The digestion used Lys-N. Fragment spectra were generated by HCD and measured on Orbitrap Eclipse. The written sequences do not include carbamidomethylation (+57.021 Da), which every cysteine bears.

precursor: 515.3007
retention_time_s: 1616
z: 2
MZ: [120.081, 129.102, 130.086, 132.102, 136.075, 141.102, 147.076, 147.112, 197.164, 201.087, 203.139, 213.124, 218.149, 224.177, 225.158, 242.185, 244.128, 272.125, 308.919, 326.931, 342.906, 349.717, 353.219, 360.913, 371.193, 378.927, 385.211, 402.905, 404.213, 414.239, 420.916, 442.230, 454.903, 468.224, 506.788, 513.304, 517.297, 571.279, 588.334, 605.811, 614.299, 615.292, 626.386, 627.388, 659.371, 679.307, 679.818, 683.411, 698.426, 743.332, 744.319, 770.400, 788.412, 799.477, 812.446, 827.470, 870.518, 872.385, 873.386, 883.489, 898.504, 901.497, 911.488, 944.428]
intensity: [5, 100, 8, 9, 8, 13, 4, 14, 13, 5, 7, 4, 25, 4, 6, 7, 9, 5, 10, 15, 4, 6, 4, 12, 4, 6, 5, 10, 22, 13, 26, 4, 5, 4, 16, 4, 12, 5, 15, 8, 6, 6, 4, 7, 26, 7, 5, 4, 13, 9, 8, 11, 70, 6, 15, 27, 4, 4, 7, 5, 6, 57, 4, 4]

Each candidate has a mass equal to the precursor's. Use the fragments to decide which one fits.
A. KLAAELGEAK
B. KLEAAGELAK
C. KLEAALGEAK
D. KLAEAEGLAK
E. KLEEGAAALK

The answer is C.

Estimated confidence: 99%
Peak labels:
129.102  y1-H2O
130.086  y1-NH3
147.112  y1
201.087  EA internal
218.149  y2
224.177  b2-H2O
225.158  b2-NH3
242.185  b2
272.125  EAA internal
353.219  b3-H2O
371.193  ALGE internal
404.213  y4
506.788  parent-NH3(2+)
513.304  b5
517.297  y5
588.334  y6
626.386  b6
659.371  y7
683.411  b7
770.400  y8-H2O
788.412  y8
812.446  b8
883.489  b9
901.497  y9